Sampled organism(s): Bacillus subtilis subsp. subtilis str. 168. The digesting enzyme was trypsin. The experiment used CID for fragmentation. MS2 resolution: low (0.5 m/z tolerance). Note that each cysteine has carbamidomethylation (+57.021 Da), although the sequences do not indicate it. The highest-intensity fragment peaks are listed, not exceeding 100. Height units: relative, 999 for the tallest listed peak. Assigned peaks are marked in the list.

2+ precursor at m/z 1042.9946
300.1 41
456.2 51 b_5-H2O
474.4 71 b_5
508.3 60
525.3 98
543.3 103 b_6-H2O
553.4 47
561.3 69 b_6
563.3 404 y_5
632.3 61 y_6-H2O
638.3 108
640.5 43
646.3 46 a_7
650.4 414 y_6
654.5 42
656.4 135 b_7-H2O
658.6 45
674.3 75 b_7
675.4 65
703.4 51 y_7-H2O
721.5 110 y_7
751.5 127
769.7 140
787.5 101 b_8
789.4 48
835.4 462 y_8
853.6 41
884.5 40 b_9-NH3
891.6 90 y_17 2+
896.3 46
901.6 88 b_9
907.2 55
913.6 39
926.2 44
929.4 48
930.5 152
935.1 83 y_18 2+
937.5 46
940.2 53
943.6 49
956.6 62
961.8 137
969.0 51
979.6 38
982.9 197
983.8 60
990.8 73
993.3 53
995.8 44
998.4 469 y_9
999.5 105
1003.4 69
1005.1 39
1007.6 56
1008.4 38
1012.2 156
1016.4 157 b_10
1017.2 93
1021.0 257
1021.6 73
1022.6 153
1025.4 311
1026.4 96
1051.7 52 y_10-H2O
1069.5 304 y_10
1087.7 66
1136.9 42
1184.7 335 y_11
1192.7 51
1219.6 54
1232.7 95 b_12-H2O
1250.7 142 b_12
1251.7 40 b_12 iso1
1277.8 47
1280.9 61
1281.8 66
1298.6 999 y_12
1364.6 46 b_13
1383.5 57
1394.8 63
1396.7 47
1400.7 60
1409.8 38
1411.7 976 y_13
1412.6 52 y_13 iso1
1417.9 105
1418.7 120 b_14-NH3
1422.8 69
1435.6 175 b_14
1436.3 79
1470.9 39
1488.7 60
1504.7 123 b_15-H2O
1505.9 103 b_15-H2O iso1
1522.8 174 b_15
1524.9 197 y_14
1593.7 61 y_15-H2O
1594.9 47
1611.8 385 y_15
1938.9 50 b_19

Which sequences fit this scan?
TDSGLSIINDAYNASPTSMK, probability 0.99

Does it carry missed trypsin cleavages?
No site was missed.

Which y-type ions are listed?
y5, y6, y7, y8, y9, y10, y11, y12, y13, y14, y15, y17 and y18.

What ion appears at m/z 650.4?
Identity of m/z 650.4: y_6 - the last 6 residues (SPTSMK), charge 1+.